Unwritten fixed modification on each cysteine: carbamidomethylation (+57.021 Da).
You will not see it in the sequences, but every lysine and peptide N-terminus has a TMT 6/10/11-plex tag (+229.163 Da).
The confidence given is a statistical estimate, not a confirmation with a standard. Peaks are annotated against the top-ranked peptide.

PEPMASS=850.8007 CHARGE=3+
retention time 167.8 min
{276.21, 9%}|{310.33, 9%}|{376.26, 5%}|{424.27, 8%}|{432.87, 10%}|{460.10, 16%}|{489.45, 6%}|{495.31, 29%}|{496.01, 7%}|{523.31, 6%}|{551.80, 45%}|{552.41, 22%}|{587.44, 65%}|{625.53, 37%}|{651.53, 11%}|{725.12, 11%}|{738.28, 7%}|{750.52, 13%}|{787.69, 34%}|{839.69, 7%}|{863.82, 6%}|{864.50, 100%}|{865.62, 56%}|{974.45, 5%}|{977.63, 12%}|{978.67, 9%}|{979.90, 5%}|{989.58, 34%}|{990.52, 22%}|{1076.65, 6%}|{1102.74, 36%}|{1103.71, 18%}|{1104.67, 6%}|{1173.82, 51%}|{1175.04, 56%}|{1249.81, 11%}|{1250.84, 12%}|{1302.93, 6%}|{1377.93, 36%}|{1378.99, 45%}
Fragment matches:
376.26	y1
432.87	y5++
460.10	b6++
489.45	y6++
495.31	b7++
587.44	y8++
625.53	b9++
651.53	y9++
725.12	y10++
738.28	b11++
750.52	b4
787.69	b12++
864.50	y5
865.62	y5 isotope
977.63	y6
978.67	y6 isotope
989.58	b7
990.52	b7 isotope
1076.65	y7
1102.74	b8
1103.71	b8 isotope
1173.82	y8
1249.81	b9
1377.93	b10
Call: ELYDPAAIFQPVLPEDFK
Certainty: almost certain
PTMs: only the fixed ones | Theoretical neutral mass: 2549.3823 Da | Bonds covered: 10 of 17 | From protein: Sister chromatid cohesion protein PDS5 B-B (PAPYR_274, A0ABQ8UVB2)

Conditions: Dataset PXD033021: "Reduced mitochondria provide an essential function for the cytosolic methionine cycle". The specimen is from Paratrimastix pyriformis. Sample details: material: cells; tmt channels: differential centrifugation subcellular fractions (LOPIT). The protease here was trypsin. Mass spectrometer: Orbitrap Fusion. Fragmentation method: CID. The fragment scans are low resolution (about ±0.5 m/z).